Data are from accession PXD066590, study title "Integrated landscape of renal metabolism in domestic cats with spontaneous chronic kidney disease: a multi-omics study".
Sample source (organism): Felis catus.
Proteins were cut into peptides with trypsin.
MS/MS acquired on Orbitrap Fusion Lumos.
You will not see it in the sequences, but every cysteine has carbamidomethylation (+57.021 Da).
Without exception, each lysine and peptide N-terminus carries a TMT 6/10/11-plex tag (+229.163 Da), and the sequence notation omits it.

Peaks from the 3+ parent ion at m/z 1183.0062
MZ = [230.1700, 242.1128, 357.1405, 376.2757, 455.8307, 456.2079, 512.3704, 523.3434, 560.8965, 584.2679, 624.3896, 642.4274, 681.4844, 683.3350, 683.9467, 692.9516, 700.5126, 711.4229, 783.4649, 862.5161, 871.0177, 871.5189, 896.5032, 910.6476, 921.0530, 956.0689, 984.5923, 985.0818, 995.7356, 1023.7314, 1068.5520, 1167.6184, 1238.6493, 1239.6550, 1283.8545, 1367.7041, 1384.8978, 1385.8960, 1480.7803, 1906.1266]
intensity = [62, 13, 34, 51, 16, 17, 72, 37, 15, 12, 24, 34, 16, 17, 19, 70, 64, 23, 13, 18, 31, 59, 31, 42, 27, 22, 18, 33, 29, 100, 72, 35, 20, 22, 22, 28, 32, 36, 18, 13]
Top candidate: IKPLLPYTPGSDVAGVIEAVGDNASTFK
Chance of being right: 99%
Modifications: only the fixed ones; Molecular formula: C154[13C]12H267N34[15N]3O47; Backbone bonds with an ion: 18 of 27; Protein: Enoyl reductase (ER) domain-containing protein (CRYZ, A0ABI7XTE9); Residues: 82-109; Neutral mass: 3545.997 Da
Ion assignments: {"cleaved tag": 230.17, "int PGS": 242.11, "int PGSD": 357.14, "y1": 376.28, "b4(2+)": 455.83, "int PGSDV": 456.21, "b5(2+)": 512.37, "y2": 523.34, "b6(2+)": 560.90, "y3": 624.39, "b7(2+)": 642.43, "int KPLL": 681.48, "b8-18(2+)": 683.95, "b8(2+)": 692.95, "b2": 700.51, "y4": 711.42, "b12(2+)": 871.02, "b12(2+)+i": 871.52, "y6": 896.50, "b4": 910.65, "b14(2+)": 956.07, "a5": 995.74, "b5": 1023.73, "y8": 1068.55, "y9": 1167.62, "y10": 1238.65, "y10+i": 1239.66, "b7": 1283.85, "y11": 1367.70, "b8": 1384.90, "b8+i": 1385.90, "y12": 1480.78}